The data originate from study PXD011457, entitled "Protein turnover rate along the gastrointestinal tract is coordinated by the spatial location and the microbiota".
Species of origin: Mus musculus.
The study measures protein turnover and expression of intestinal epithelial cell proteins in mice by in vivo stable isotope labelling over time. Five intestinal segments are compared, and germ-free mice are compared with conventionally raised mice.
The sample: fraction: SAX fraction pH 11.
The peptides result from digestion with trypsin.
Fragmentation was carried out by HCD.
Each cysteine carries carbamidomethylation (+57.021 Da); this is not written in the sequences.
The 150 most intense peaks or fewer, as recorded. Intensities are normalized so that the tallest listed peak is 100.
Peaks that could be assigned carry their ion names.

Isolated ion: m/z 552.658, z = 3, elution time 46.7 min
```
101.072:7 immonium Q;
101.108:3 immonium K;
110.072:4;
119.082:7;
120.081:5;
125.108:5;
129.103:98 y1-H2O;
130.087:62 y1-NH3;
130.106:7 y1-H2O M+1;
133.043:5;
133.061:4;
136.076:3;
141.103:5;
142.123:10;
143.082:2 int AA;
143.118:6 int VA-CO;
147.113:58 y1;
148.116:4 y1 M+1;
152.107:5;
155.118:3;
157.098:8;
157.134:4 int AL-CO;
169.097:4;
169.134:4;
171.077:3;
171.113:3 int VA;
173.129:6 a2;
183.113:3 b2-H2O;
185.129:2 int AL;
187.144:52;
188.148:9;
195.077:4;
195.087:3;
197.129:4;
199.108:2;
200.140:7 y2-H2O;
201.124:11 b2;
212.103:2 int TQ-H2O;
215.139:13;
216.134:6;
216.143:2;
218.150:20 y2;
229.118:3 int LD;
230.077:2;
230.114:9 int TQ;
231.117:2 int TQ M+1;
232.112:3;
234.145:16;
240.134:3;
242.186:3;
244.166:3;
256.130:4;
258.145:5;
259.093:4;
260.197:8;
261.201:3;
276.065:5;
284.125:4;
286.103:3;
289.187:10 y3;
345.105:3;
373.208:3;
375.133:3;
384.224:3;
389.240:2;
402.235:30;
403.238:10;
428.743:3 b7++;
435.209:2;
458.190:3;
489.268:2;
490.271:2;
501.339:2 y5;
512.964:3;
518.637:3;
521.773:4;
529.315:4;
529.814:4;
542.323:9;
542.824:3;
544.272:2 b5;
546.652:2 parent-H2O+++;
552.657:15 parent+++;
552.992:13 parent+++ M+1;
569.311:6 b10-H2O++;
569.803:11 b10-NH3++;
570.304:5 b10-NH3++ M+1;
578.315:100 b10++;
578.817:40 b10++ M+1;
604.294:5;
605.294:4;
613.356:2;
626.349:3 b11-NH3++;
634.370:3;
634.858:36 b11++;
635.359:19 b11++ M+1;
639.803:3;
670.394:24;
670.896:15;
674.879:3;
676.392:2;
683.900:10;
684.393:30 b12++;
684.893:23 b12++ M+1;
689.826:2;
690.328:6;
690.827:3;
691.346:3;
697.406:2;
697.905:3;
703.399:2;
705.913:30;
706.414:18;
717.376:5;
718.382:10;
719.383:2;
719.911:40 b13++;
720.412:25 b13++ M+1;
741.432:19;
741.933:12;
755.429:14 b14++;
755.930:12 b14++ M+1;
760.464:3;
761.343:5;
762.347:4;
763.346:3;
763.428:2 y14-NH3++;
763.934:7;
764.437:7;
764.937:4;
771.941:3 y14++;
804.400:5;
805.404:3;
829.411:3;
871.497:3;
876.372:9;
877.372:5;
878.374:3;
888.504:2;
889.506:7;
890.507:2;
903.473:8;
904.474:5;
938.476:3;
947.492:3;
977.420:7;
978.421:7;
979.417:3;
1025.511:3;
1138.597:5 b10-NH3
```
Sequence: ISTQNRRALDLVAAK
Est. probability: 0.98
Share of listed intensity explained: 54%; Bonds covered: 9 of 14; Protein: 26S proteasome non-ATPase regulatory subunit 3 (Psmd3, P14685)